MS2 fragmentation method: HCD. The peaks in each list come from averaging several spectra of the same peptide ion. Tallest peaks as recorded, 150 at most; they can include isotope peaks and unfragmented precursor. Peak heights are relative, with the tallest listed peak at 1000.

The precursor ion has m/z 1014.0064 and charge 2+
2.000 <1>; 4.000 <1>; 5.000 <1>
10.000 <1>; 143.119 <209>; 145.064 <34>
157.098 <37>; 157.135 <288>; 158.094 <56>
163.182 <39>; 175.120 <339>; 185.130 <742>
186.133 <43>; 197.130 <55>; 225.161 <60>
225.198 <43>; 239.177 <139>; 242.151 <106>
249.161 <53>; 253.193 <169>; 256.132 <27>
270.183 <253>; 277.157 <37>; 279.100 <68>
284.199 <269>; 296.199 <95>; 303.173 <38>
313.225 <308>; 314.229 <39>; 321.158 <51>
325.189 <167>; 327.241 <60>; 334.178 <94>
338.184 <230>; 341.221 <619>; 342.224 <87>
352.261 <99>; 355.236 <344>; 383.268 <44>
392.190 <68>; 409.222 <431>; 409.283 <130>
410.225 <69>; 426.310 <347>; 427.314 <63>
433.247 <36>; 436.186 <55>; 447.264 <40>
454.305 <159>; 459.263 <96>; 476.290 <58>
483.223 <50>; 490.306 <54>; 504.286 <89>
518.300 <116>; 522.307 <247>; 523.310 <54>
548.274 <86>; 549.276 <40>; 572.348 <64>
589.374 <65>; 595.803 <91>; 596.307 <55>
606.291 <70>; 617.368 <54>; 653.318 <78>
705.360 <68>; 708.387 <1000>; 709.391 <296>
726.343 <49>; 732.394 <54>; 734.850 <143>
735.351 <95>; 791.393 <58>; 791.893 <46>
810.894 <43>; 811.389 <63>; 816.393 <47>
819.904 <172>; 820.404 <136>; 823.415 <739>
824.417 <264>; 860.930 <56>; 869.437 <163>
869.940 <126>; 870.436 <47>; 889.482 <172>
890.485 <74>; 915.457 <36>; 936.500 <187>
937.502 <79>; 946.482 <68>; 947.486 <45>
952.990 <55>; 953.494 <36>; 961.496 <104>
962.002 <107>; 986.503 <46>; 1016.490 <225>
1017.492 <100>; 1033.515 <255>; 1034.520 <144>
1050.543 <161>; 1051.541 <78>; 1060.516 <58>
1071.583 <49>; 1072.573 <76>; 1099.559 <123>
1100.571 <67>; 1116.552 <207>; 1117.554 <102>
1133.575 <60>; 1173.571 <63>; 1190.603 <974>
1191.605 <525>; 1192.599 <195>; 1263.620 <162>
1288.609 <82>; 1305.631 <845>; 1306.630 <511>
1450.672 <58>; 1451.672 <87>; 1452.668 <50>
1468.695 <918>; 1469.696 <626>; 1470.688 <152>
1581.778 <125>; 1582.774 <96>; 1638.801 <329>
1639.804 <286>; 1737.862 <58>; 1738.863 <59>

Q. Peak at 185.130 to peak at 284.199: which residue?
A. That is a gap of 99.069, so it matches valine (V) (residue mass 99.068).

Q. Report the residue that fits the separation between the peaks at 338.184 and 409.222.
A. Gap of 71.038 observed, consistent with residue mass 71.037 for alanine (A).

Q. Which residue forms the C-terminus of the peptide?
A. Arginine, written R.

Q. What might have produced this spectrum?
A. {"LAVGLYDGM(+57.02)NLDWLAYR": "98%"}

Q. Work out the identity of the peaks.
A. 157.135 is a2+ | 158.094 is y1-NH3+ | 175.120 is y1+ | 185.130 is b2+ | 186.133 is b2+ 13C | 270.183 is internal VGL | 284.199 is b3+ | 313.225 is a4+ | 314.229 is a4+ 13C | 321.158 is y2-NH3+ | 334.178 is internal GLY | 338.184 is y2+ | 341.221 is b4+ | 342.224 is b4+ 13C | 392.190 is internal LYD | 409.222 is y3+ | 410.225 is y3+ 13C | 426.310 is a5+ | 427.314 is a5+ 13C | 433.247 is internal VGLY | 454.305 is b5+ | 522.307 is y4+ | 523.310 is y4+ 13C | 589.374 is a6+ | 617.368 is b6+ | 708.387 is y5+ | 709.391 is y5+ 13C | 732.394 is b7+ | 823.415 is y6+ | 824.417 is y6+ 13C | 936.500 is y7+ | 937.502 is y7+ 13C | 1033.515 is y8-NH3+ | 1034.520 is y8-NH3+ 13C | 1050.543 is y8+ | 1051.541 is y8+ 13C

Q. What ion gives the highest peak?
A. m/z 708.387 is identified as y5+, representing the last 5 residues (WLAYR), charge 1+.

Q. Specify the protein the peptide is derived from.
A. Tryptophanase (tnaA, P0A853), residues 318 to 334.

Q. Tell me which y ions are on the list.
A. y1, y2, y3, y4, y5, y6, y7 and y8.